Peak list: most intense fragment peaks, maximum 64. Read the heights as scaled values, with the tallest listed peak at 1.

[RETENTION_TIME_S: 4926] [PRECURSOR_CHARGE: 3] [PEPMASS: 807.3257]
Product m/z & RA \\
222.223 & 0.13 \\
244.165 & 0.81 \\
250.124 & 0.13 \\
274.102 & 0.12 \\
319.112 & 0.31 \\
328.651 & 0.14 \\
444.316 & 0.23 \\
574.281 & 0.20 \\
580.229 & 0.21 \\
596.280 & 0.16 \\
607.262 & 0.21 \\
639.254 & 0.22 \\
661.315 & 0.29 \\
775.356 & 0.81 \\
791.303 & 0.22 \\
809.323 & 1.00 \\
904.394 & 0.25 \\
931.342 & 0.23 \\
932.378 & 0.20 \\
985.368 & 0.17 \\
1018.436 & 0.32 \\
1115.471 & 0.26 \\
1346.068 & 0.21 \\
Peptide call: [+57.0215]-TDNNHYENNENNENSSENPK, probability 60%; TD[+57.0215]NNHYENNENNENSSENPK, probability 10%
Matched peaks (first sequence):
y2 244.17
y5 574.28
y6 661.32
y7 775.36
y8 904.39
y9 1018.44
b2 274.10
b5 639.25
b7 931.34
b9(2+) 580.23
y10-17 1115.47

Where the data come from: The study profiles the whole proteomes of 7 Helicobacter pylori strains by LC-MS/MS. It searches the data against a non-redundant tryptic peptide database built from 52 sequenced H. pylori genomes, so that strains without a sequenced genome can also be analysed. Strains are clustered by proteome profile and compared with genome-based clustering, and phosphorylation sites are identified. Sample details: organism: Helicobacter pylori. Digestion enzyme: trypsin.